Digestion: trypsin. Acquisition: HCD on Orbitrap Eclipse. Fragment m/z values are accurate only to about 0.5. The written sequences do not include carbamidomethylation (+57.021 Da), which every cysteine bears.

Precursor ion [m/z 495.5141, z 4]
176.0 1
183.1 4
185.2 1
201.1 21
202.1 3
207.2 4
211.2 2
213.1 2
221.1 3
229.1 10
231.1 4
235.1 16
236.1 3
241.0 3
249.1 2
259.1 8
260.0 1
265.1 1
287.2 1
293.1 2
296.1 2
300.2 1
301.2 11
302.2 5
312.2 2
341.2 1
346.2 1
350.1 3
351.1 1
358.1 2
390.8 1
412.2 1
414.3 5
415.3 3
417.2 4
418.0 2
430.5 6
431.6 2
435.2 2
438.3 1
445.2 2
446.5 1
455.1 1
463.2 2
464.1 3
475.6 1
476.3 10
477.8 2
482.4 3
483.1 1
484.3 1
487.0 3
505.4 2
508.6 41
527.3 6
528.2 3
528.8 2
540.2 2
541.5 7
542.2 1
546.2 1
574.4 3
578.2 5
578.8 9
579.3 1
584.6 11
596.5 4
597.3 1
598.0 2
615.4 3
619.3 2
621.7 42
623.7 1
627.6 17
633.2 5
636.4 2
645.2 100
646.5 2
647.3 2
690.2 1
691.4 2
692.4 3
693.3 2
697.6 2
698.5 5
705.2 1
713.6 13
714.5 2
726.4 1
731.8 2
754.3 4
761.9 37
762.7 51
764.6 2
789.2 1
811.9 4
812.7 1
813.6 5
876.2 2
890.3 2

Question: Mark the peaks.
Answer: 692.4: y5; 645.2: y10^2; 713.6: y11^2 +H; 476.3: y11^3; 761.9: y12^2 +P; 584.6: y14^3 +EV; 627.6: y15^3 +E; 229.1: b2 +VE; 358.1: b3 +E; 201.1: a2 or y3^2; 508.6: b9^2 or y12^3; 693.3: y5 13C

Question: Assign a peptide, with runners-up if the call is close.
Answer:
- VEEVPHPLDRDYQLLR (99%)

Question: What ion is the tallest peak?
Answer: The signal at m/z 645.2 is annotated y10^2: the last 10 residues (PLDRDYQLLR), charge 2+.

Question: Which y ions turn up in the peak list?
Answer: y5, y10, y11, y12, y14 and y15.

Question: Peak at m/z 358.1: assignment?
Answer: m/z 358.1: b3, the first 3 residues (VEE), charge 1+.